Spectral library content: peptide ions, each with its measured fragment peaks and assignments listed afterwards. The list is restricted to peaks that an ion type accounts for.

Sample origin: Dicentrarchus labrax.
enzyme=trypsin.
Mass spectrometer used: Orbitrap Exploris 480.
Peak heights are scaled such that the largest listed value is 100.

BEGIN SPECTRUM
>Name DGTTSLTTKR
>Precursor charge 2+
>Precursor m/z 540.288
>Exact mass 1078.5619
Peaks
705.427 [100] = y6
806.476 [67] = y7
175.120 [61] = y1
531.284 [49] = parent-18(2+)
505.311 [48] = y4
618.393 [47] = y5
482.773 [28] = y9(2+)
403.739 [23] = y7(2+)
357.141 [23] = b4-18
454.267 [22] = y8(2+)
274.104 [18] = b3
173.056 [18] = b2
404.257 [17] = y3
145.061 [15] = a2
256.094 [12] = b3-18
907.529 [9] = y8
END SPECTRUM
Estimated confidence: 99%